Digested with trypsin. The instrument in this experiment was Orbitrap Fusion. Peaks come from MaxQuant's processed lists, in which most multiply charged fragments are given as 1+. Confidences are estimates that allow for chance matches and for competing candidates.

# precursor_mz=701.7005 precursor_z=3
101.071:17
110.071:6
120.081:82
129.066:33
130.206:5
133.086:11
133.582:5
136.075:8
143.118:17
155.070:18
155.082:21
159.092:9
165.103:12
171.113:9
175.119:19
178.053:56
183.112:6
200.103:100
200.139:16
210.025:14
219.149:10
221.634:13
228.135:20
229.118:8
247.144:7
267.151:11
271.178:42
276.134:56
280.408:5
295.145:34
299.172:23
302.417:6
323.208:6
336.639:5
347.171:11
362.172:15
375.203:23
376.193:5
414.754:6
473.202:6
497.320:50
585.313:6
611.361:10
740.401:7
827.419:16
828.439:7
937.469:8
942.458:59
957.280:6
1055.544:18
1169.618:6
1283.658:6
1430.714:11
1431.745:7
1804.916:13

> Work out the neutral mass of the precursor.
2102.080 Da [(m/z − 1.00728) × 3].

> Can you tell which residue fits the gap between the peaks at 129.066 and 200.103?
The peaks are 71.037 apart, matching alanine (A) with residue mass 71.037.

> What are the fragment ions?
101.071 is a2, 120.081 is Imm-F, 129.066 is b2, 143.118 is AV-CO internal, 171.113 is AV internal, 175.119 is y1, 200.103 is b3, 200.139 is QV-CO internal, 219.149 is VF-CO internal, 228.135 is QV internal, 229.118 is DL internal, 247.144 is VF internal, 271.178 is a4, 276.134 is FQ internal, 299.172 is b4, 323.208 is PPK internal, 362.172 is VFD internal, 375.203 is VFQ internal, 497.320 is y4, 611.361 is y5, 740.401 is y6, 942.458 is y8, 1055.544 is y9, 1283.658 is y11, 1430.714 is y12, 1804.916 is y15

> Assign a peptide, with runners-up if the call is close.
- AGAVFQVFDLLDSENPPKR [0.99]

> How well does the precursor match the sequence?
Compared with the calculated m/z (701.7005), the error amounts to 0.0 ppm.

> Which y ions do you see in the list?
y1, y4, y5, y6, y8, y9, y11, y12 and y15.

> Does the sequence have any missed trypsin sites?
1 in total, after K18.

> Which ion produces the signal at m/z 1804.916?
Peak at m/z 1804.916, assigned y15: the last 15 residues (FQVFDLLDSENPPKR), charge 1+.